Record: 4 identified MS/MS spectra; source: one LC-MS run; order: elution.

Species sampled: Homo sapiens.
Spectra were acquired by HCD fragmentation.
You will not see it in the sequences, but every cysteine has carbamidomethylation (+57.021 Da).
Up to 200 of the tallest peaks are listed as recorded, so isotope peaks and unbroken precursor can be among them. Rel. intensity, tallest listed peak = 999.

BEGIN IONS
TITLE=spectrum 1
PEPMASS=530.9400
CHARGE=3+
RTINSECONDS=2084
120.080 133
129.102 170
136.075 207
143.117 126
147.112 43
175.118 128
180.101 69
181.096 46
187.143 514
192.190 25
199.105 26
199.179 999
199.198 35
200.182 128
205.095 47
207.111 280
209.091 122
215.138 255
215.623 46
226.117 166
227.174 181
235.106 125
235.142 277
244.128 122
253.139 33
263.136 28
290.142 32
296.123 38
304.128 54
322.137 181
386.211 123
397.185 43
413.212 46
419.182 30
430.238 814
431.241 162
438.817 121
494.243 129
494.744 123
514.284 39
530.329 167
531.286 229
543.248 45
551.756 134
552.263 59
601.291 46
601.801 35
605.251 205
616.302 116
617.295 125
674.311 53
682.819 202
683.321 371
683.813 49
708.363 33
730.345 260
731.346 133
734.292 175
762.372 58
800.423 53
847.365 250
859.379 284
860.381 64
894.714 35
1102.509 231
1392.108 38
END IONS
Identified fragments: 136.075 [Y immonium], 175.118 [y1+], 199.179 [a2+], 200.182 [a2+ iso1], 207.111 [y4-NH3++], 215.623 [y4++], 227.174 [b2+], 235.142 [internal-YV-CO], 244.128 [internal-DK], 263.136 [internal-YV], 413.212 [y4-NH3+], 430.238 [y4+], 431.241 [y4+ iso1], 494.243 [y9++], 494.744 [y9++ iso1], 543.248 [y10-NH3++], 551.756 [y10++], 552.263 [y10++ iso1], 601.291 [y11++], 616.302 [y6+], 674.311 [y12-NH3++], 682.819 [y12++], 730.345 [y7+], 731.346 [y7+ iso1], 859.379 [y8+], 860.381 [y8+ iso1], 1102.509 [y10+]
Putative peptide: LIYVDKENGEPGTR, 99%
Species: Homo sapiens

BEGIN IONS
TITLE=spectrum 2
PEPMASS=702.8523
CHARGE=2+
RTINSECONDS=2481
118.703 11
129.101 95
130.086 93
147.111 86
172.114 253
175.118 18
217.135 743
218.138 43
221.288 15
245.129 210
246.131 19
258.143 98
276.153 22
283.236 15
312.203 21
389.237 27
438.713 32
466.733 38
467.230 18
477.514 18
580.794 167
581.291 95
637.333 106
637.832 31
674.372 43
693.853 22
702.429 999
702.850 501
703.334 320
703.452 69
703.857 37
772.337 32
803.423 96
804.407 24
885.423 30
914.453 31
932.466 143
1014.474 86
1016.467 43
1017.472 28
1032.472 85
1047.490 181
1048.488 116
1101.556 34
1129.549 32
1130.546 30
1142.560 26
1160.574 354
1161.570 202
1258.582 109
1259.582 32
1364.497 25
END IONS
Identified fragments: 129.101 [y1-H2O+], 130.086 [y1-NH3+], 147.111 [y1+], 217.135 [a2+], 218.138 [a2+ iso1], 245.129 [b2+], 246.131 [b2+ iso1], 258.143 [y2-H2O+], 276.153 [y2+], 389.237 [y3+], 466.733 [y7++], 467.230 [y7++ iso1], 580.794 [y9++], 581.291 [y9++ iso1], 637.333 [y10++], 637.832 [y10++ iso1], 674.372 [y5+], 693.853 [precursor-H2O++], 702.850 [precursor++], 803.423 [y6+], 914.453 [y7-H2O+], 932.466 [y7+], 1016.467 [b8+], 1017.472 [b8+ iso1], 1047.490 [y8+], 1048.488 [y8+ iso1], 1101.556 [a9+], 1129.549 [b9+], 1130.546 [b9+ iso1], 1142.560 [y9-H2O+], 1160.574 [y9+], 1161.570 [y9+ iso1], 1258.582 [b10+], 1259.582 [b10+ iso1]
Putative peptide: MILDEERELEK, 99%

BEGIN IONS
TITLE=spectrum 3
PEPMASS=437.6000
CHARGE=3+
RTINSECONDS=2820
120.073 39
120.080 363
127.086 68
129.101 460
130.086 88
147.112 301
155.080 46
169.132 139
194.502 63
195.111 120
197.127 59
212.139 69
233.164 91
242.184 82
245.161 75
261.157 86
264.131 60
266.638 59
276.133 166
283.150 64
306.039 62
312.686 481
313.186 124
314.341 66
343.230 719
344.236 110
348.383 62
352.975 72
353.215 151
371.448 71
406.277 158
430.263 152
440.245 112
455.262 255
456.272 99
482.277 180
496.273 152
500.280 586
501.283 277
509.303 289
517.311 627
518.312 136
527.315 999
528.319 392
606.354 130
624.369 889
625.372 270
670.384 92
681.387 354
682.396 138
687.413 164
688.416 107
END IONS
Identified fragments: 120.080 [F immonium], 127.086 [internal-GP-CO], 129.101 [y1-H2O+], 130.086 [y1-NH3+], 147.112 [y1+], 155.080 [internal-GP], 169.132 [internal-PV-CO], 195.111 [internal-PP], 197.127 [internal-PV], 233.164 [internal-LF-CO], 242.184 [b2+], 261.157 [internal-LF], 276.133 [internal-FQ], 312.686 [y6++], 313.186 [y6++ iso1], 343.230 [y3+], 344.236 [y3+ iso1], 430.263 [y4+], 500.280 [b4-NH3+], 501.283 [b4-NH3+ iso1], 509.303 [y5-H2O+], 517.311 [b4+], 518.312 [b4+ iso1], 527.315 [y5+], 528.319 [y5+ iso1], 606.354 [y6-H2O+], 624.369 [y6+], 625.372 [y6+ iso1], 670.384 [b6-NH3+], 681.387 [y7+], 682.396 [y7+ iso1], 687.413 [b6+], 688.416 [b6+ iso1]
Putative peptide: KLFQLGPPSPVK, 90%

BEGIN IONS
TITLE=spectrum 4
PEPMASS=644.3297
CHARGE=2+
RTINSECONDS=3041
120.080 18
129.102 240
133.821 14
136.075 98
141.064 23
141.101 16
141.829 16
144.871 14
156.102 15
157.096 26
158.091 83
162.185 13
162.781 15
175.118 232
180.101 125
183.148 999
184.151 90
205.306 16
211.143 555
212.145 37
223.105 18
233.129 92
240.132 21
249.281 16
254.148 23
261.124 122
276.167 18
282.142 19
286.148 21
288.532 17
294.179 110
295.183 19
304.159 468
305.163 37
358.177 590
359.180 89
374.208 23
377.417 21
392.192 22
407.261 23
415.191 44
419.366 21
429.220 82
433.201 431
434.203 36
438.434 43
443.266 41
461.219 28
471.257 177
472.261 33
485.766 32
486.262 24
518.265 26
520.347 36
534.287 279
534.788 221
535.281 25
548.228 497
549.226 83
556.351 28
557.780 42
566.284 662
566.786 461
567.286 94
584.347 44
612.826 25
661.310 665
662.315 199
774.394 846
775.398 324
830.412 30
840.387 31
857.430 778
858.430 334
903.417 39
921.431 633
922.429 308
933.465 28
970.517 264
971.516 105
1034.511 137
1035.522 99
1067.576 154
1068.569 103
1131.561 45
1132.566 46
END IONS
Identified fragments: 129.102 [a2+], 157.096 [b2+], 158.091 [y1-NH3+], 175.118 [y1+], 183.148 [internal-PL-CO], 184.151 [internal-PL-CO iso1], 211.143 [internal-PL], 212.145 [internal-PL iso1], 233.129 [internal-LM[Oxidation]-CO], 254.148 [b3+], 261.124 [internal-LM[Oxidation]], 286.148 [y2-H2O+], 304.159 [y2+], 305.163 [y2+ iso1], 358.177 [internal-PLM[Oxidation]], 359.180 [internal-PLM[Oxidation] iso1], 374.208 [internal-LM[Oxidation]I], 415.191 [y3-H2O+], 429.220 [y7-CH4SO++], 433.201 [y3+], 434.203 [y3+ iso1], 461.219 [y7++], 471.257 [internal-PLM[Oxidation]I], 472.261 [internal-PLM[Oxidation]I iso1], 534.287 [y9-CH4SO++], 534.788 [y9-CH4SO++ iso1], 548.228 [y4+], 549.226 [y4+ iso1], 566.284 [y9++], 566.786 [y9++ iso1], 567.286 [y9++ iso2], 584.347 [internal-PLM[Oxidation]IL], 661.310 [y5+], 662.315 [y5+ iso1], 774.394 [y6+], 775.398 [y6+ iso1], 857.430 [y7-CH4SO+], 858.430 [y7-CH4SO+ iso1], 903.417 [y7-H2O+], 921.431 [y7+], 922.429 [y7+ iso1], 970.517 [y8-CH4SO+], 971.516 [y8-CH4SO+ iso1], 1034.511 [y8+], 1035.522 [y8+ iso1], 1131.561 [y9+], 1132.566 [y9+ iso1]
Putative peptide: GVPLM[Oxidation]ILDEER, 99%
Species: Homo sapiens